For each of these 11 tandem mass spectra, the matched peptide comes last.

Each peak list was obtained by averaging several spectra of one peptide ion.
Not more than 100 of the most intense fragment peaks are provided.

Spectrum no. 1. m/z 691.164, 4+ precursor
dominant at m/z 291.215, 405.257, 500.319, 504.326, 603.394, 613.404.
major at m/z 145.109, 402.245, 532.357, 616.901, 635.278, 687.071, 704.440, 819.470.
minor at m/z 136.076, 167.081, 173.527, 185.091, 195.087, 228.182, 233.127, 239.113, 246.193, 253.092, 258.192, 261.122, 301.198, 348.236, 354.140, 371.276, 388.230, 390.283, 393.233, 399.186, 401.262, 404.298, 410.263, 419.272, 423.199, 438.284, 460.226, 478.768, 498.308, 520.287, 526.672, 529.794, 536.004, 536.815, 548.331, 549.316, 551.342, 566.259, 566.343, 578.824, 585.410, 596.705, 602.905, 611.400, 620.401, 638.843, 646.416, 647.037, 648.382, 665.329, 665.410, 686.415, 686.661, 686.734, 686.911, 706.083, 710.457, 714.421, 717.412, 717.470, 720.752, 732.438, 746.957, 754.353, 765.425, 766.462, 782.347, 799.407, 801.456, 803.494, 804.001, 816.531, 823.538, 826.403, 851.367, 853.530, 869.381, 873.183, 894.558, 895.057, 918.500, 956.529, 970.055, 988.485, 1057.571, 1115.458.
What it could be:
1) (+144.10)-IIEIPIHK(+144.10)PYLVTHDTVVNK(+144.10) - very strong, 99%
Theoretical neutral mass: 2760.6267 Da
Ions assigned: 136.076 immonium Y, 145.109 intact tag, 233.127 int(PY-CO), 239.113 int(TH), 253.092 int(HD), 258.192 b1, 261.122 int(PY), 291.215 y1, 354.140 int(THD), 371.276 b2, 388.230 y2-NH3, 405.257 y2, 410.263 int(HK(+144.10)), 478.768 y7 2+, 498.308 b10 3+, 500.319 b3, 504.326 y3, 520.287 y8-H2O 2+, 536.004 b11 3+, 566.343 y17 4+, 578.824 y9 2+, 585.410 a4, 603.394 y4, 613.404 b4, 616.901 b8 2+, 620.401 int(PIHK(+144.10)), 647.037 y14 3+, 686.661 p-H2O 4+, 686.734 b15 3+, 686.911 p-NH3 4+, 687.071 b15 3+ 13C, 704.440 y5, 710.457 b5, 746.957 b10 2+, 765.425 y12 2+, 801.456 y6-H2O, 803.494 b11 2+, 804.001 b11 2+ 13C, 819.470 y6, 823.538 b6, 894.558 b13-H2O 2+, 895.057 b13-H2O 2+ 13C, 956.529 y7, 970.055 y14 2+, 1057.571 y8

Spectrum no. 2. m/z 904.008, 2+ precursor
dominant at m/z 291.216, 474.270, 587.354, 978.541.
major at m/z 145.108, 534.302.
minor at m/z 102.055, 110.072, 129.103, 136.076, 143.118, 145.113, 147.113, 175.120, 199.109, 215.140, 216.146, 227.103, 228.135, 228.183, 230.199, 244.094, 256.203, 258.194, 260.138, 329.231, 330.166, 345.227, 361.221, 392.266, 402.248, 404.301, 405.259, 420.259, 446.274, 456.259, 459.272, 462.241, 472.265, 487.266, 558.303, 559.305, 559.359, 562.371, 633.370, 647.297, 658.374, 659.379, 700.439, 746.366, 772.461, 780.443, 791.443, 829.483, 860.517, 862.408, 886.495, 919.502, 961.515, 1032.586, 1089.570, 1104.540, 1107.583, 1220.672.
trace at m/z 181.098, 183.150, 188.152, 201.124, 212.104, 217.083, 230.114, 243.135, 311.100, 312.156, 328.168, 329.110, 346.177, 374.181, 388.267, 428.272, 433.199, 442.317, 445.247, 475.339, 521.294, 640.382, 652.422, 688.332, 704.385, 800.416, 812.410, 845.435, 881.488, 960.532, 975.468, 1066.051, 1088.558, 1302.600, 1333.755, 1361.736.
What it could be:
1) (+144.10)-ISEIIEPTFVNEK(+144.10) - very strong, 99%
Theoretical neutral mass: 1806.0019 Da
Ions assigned: 102.055 immonium E, 145.108 intact tag, 181.098 int(PT-H2O), 199.109 int(PT), 215.140 int(EI-CO), 217.083 int(SE), 227.103 int(EP), 230.199 a1, 243.135 int(EI), 244.094 int(NE), 258.194 b1, 291.216 y1, 312.156 int(SEI-H2O), 328.168 int(PTF-H2O), 330.166 int(SEI), 345.227 b2, 346.177 int(PTF), 402.248 y2-H2O, 420.259 y2, 445.247 int(PTFV), 446.274 a3, 456.259 b3-H2O, 462.241 int(TFVN), 474.270 b3, 534.302 y3, 559.359 a4, 587.354 b4, 633.370 y4, 658.374 y10-H2O 2+, 688.332 int(PTFVNE), 700.439 b5, 780.443 y5, 829.483 b6, 881.488 y6, 960.532 y7-H2O, 961.515 y7-NH3, 978.541 y7, 1089.570 y8-H2O, 1107.583 y8, 1220.672 y9, 1333.755 y10

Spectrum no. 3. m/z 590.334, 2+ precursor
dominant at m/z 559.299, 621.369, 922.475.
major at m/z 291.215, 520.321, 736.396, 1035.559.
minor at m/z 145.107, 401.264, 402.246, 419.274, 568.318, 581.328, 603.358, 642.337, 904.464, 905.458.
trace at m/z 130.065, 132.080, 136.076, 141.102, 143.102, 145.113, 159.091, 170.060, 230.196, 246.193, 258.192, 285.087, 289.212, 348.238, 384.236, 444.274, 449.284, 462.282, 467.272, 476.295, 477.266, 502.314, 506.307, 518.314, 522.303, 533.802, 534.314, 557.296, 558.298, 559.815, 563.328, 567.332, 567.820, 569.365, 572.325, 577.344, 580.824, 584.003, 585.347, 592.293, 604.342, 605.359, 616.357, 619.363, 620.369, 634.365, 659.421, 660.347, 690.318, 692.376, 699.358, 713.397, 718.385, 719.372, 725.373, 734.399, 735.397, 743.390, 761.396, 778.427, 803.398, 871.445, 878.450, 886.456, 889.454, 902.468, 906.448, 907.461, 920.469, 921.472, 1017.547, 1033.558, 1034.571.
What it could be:
1) (+144.10)-IWDTTQK(+144.10) - very strong, 99%
Theoretical neutral mass: 1178.6539 Da
Ions assigned: 145.107 intact tag, 159.091 immonium W, 230.196 a1, 258.192 b1, 291.215 y1, 401.264 y2-H2O, 402.246 y2-NH3, 419.274 y2, 444.274 b2, 502.314 y3-H2O, 520.321 y3, 559.299 b3, 581.328 p-H2O 2+, 603.358 y4-H2O, 604.342 y4-NH3, 621.369 y4, 642.337 b4-H2O, 660.347 b4, 718.385 y5-H2O, 719.372 y5-NH3, 736.396 y5, 743.390 b5-H2O, 761.396 b5, 871.445 b6-H2O, 889.454 b6, 904.464 y6-H2O, 905.458 y6-H2O 13C, 906.448 y6-H2O 13C2, 922.475 y6

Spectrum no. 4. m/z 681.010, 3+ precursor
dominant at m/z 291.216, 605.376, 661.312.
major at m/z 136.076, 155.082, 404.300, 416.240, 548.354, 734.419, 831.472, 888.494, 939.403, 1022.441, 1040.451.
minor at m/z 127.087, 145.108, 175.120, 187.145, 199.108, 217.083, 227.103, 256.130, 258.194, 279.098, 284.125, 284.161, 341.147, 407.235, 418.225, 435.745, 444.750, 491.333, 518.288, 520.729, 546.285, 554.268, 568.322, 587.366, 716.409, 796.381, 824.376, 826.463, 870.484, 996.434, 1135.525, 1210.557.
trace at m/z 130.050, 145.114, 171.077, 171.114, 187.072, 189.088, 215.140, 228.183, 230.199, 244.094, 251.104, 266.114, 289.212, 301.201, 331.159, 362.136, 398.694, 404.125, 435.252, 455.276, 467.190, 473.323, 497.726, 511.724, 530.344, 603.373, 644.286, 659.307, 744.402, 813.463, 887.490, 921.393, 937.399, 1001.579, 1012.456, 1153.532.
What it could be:
1) (+144.10)-LC(+57.02)QDYDTIGPEGGSLK(+144.10) - very strong, 99%
Theoretical neutral mass: 2040.0077 Da
Ions assigned: 127.087 int(GP-CO), 136.076 immonium Y, 145.108 intact tag, 155.082 int(GP), 171.114 int(IG), 187.072 int(EG), 187.145 int(TI-CO), 189.088 int(DT-CO), 199.108 int(PE-CO), 215.140 int(TI), 217.083 int(DT), 227.103 int(PE), 230.199 a1, 244.094 int(QD), 251.104 int(DY-CO), 258.194 b1, 266.114 int(GPE-H2O), 279.098 int(DY), 284.125 int(GPE), 291.216 y1, 341.147 int(GPEG), 404.125 int(C(+57.02)QD), 404.300 y2, 407.235 y7-H2O 2+, 416.240 y7 2+, 418.225 b2, 435.745 y8-H2O 2+, 444.750 y8 2+, 473.323 y3-H2O, 491.333 y3, 518.288 a3, 530.344 y4-H2O, 546.285 b3, 548.354 y4, 587.366 y5-H2O, 605.376 y5, 644.286 b4-NH3, 661.312 b4, 716.409 y6-H2O, 734.419 y6, 796.381 a5, 813.463 y7-H2O, 824.376 b5, 831.472 y7, 870.484 y8-H2O, 888.494 y8, 921.393 b6-H2O, 939.403 b6, 1001.579 y9, 1012.456 a7, 1022.441 b7-H2O, 1040.451 b7, 1135.525 b8-H2O, 1153.532 b8, 1210.557 b9

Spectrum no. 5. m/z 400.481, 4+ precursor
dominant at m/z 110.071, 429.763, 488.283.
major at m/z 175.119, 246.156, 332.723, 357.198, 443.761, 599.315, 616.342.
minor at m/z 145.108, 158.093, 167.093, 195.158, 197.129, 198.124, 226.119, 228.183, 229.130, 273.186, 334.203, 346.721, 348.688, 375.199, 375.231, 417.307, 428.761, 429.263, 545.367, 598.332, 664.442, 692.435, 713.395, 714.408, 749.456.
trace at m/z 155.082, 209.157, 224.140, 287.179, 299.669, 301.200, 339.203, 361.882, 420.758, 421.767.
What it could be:
1) (+144.10)-K(+144.10)QFGHPQIEAR - very strong, 99%
Theoretical neutral mass: 1597.8932 Da
Ions assigned: 110.071 immonium H, 145.108 intact tag, 158.093 y1-NH3, 175.119 y1, 198.124 int(PQ-CO), 209.157 b1 2+, 226.119 int(PQ), 229.130 y2-NH3, 246.156 y2, 273.186 b2 2+, 299.669 y5-H2O 2+, 339.203 int(PQI), 346.721 b3 2+, 348.688 y6-NH3 2+, 357.198 y6 2+, 375.199 y3, 375.231 b4 2+, 417.307 b1, 443.761 b5 2+, 488.283 y4, 545.367 b2, 598.332 y5-H2O, 599.315 y5-NH3, 616.342 y5, 664.442 a3, 692.435 b3, 713.395 y6, 714.408 y6 13C, 749.456 b4

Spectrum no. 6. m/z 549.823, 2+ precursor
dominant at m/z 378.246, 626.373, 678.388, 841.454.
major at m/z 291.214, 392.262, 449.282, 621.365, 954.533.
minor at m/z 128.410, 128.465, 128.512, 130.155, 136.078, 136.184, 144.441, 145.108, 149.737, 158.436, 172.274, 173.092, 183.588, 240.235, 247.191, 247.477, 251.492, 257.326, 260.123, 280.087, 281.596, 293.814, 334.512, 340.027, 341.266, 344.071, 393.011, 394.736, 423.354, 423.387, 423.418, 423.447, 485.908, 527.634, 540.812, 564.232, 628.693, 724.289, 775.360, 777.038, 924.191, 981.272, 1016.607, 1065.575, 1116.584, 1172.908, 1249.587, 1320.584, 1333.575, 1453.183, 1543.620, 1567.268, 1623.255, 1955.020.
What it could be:
1) (+144.10)-LYGATASK(+144.10) - very strong, 99%
Theoretical neutral mass: 1097.6324 Da
Ions assigned: 145.108 intact tag, 260.123 int(TAS), 291.214 y1, 378.246 y2, 449.282 y3, 540.812 p-H2O 2+, 621.365 y5, 678.388 y6, 841.454 y7

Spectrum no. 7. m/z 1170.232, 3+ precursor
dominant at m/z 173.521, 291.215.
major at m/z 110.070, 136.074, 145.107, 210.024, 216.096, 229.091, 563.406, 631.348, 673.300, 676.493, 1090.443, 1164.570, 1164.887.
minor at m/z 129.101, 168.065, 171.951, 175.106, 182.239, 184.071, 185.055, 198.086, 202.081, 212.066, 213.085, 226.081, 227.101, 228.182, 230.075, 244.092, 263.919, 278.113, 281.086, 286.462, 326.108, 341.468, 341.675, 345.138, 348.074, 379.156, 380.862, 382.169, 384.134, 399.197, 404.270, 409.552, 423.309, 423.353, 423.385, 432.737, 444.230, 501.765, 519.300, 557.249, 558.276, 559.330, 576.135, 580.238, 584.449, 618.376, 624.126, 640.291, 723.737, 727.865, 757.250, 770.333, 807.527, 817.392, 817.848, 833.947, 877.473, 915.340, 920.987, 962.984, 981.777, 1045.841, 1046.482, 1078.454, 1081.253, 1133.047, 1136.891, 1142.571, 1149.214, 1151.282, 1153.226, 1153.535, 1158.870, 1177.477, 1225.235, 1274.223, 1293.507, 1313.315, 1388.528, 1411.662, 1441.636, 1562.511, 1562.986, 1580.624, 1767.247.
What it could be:
1) (+144.10)-GNQNDSTNDSIYNTSSNNSSNTLEMLK(+144.10)K(+144.10) - strong, 90%
Theoretical neutral mass: 3507.6749 Da
Ions assigned: 136.074 immonium Y, 145.107 intact tag, 291.215 y1, 379.156 int(YNT), 404.270 y4 2+, 444.230 b3, 558.276 b4, 563.406 y2, 673.300 b5, 676.493 y3, 807.527 y4, 833.947 y12 2+, 877.473 y13 2+, 920.987 y14 2+, 962.984 y15-NH3 2+, 1090.443 b9, 1164.570 p-NH3 3+, 1164.887 p-NH3 3+ 13C, 1177.477 b10

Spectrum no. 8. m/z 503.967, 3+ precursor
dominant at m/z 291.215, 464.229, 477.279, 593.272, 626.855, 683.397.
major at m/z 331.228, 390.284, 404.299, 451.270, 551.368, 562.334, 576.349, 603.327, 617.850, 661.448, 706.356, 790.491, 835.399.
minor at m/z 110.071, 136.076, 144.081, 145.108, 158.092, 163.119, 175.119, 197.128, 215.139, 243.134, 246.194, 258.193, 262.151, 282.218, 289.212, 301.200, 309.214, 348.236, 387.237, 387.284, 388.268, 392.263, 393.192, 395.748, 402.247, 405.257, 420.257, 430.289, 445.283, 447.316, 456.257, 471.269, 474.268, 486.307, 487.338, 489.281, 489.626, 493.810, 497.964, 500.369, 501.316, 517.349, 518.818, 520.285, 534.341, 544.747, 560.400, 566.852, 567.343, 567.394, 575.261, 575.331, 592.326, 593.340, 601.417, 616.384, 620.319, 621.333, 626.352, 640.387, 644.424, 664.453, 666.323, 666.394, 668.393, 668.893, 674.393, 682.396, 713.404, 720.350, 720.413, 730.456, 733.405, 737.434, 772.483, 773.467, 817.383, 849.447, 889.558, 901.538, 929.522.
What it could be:
1) (+144.10)-IESFVETLK(+144.10)R - very strong, 99%
Theoretical neutral mass: 1508.8806 Da
Ions assigned: 145.108 intact tag, 158.092 y1-NH3, 175.119 y1, 258.193 b1, 331.228 y4 2+, 387.237 b2, 395.748 y5 2+, 430.289 y2-NH3, 445.283 y6 2+, 447.316 y2, 456.257 b3-H2O, 474.268 b3, 487.338 int(TLK(+144.10)), 497.964 p-H2O 3+, 518.818 y7 2+, 560.400 y3, 562.334 y8 2+, 593.340 a4, 603.327 b4-H2O, 616.384 int(ETLK(+144.10)), 617.850 y9-H2O 2+, 621.333 b4, 626.855 y9 2+, 644.424 y4-NH3, 661.448 y4, 668.393 b9 2+, 668.893 b9 2+ 13C, 772.483 y5-H2O, 773.467 y5-NH3, 790.491 y5, 849.447 b6, 889.558 y6

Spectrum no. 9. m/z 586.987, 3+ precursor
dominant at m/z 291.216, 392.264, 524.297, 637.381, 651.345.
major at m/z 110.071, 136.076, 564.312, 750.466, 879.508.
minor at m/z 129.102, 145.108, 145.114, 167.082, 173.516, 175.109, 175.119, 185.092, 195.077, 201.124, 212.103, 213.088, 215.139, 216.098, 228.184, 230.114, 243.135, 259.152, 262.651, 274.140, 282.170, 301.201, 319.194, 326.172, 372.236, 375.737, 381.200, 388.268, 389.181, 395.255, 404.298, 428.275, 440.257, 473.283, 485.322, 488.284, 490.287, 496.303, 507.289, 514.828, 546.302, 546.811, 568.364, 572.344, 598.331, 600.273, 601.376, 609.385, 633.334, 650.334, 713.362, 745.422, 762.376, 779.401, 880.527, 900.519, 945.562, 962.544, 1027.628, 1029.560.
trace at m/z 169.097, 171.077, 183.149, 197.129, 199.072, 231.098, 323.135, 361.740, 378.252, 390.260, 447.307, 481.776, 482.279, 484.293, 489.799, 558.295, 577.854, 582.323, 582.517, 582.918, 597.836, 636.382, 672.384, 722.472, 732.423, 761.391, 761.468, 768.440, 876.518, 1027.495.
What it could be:
1) (+144.10)-HLEILETQSGDTK(+144.10) - very strong, 99%
Theoretical neutral mass: 1757.9403 Da
Ions assigned: 110.071 immonium H, 145.108 intact tag, 212.103 int(TQ-H2O), 213.088 int(ET-H2O), 215.139 int(LE-CO), 216.098 int(QS), 230.114 int(TQ), 231.098 int(ET), 243.135 int(LE), 262.651 b3 2+, 282.170 b1, 291.216 y1, 319.194 b4 2+, 326.172 y5 2+, 375.737 b5 2+, 381.200 y6-H2O 2+, 392.264 y2, 395.255 b2, 440.257 b6 2+, 481.776 b7-H2O 2+, 482.279 b7-H2O 2+ 13C, 496.303 a3, 507.289 y3, 524.297 b3, 546.302 y4-H2O, 564.312 y4, 598.331 b9 2+, 609.385 a4, 633.334 y5-H2O, 637.381 b4, 651.345 y5, 722.472 a5, 750.466 b5, 761.391 y6-H2O, 762.376 y6-NH3, 779.401 y6, 879.508 b6, 962.544 b7-H2O

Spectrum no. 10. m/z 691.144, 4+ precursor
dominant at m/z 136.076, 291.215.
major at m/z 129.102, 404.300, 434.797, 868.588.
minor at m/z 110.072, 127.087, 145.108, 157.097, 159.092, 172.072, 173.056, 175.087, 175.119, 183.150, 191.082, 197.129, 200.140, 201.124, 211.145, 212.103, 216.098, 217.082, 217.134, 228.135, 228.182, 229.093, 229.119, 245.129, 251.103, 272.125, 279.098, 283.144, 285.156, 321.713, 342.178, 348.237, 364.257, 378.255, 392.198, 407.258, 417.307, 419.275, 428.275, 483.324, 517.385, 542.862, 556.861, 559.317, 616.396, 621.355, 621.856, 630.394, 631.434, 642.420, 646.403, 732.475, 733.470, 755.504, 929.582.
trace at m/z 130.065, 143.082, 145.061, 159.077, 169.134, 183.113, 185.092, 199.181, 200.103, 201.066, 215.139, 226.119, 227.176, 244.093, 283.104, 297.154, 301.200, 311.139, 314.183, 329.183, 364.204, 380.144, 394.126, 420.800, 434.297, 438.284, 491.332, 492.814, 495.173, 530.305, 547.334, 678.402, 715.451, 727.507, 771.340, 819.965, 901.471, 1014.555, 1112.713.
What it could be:
1) (+144.10)-K(+144.10)PQILPFFYTDYDLTNLLK(+144.10) - very strong, 99%
Theoretical neutral mass: 2760.5468 Da
Ions assigned: 136.076 immonium Y, 145.108 intact tag, 183.150 int(LP-CO), 197.129 int(LT-H2O), 199.181 int(IL-CO), 200.140 int(NL-CO), 201.124 int(DL-CO), 211.145 int(LP), 215.139 int(LT), 216.098 int(TN), 217.082 int(TD), 217.134 int(PF-CO), 226.119 int(PQ), 227.176 int(IL), 228.135 int(NL), 229.119 int(DL), 245.129 int(PF), 251.103 int(DY-CO), 279.098 int(DY), 283.144 int(FY-CO), 291.215 y1, 311.139 int(FY), 321.713 b3 2+, 329.183 int(LTN), 378.255 b4 2+, 380.144 int(YTD), 392.198 int(PFF), 394.126 int(DYD), 404.300 y2, 417.307 b1, 434.797 b5 2+, 483.324 b6 2+, 495.173 int(TDYD), 517.385 y3, 556.861 b7 2+, 630.394 b8 2+, 642.420 b3, 715.451 y5-NH3, 727.507 a4, 732.475 y5, 733.470 y5 13C, 755.504 b4, 771.340 int(PFFYTD), 819.965 b11 2+, 868.588 b5, 1112.713 b7

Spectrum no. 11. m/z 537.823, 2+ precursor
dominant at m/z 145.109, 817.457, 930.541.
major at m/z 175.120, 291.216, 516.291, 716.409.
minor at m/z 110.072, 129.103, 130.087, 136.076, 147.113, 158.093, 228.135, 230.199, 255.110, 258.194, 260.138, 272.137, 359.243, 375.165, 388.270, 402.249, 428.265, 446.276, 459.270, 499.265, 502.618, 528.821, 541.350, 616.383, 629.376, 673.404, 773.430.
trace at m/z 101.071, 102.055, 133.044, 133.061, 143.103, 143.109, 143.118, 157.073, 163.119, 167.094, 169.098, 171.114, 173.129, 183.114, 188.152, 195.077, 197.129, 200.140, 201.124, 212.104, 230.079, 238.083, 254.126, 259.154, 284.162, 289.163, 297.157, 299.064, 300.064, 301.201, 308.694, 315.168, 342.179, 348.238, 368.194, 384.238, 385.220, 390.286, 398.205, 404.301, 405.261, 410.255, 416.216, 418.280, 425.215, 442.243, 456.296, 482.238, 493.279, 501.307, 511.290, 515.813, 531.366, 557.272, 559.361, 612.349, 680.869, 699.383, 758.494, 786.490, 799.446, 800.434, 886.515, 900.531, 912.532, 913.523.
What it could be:
1) (+144.10)-ITSIGGINR - very strong, 99%
Theoretical neutral mass: 1073.6315 Da
Ions assigned: 143.118 int(IG-CO), 145.109 intact tag, 158.093 y1-NH3, 171.114 int(IG), 173.129 int(SI-CO), 175.120 y1, 183.114 int(SI-H2O), 200.140 int(IN-CO), 201.124 int(SI), 228.135 int(IN), 230.199 a1, 258.194 b1, 272.137 y2-NH3, 289.163 y2, 315.168 int(SIGG), 342.179 int(GGIN), 359.243 b2, 384.238 y3-H2O, 385.220 y3-NH3, 402.249 y3, 418.280 a3, 428.265 b3-H2O, 442.243 y4-NH3, 446.276 b3, 459.270 y4, 499.265 y5-NH3, 516.291 y5, 528.821 p-H2O 2+, 531.366 a4, 541.350 b4-H2O, 559.361 b4, 612.349 y6-NH3, 616.383 b5, 629.376 y6, 673.404 b6, 699.383 y7-NH3, 716.409 y7, 758.494 a7, 786.490 b7, 799.446 y8-H2O, 800.434 y8-NH3, 817.457 y8, 900.531 b8

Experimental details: The analysed material came from Plasmodium falciparum. Tandem mass spectra were obtained by HCD.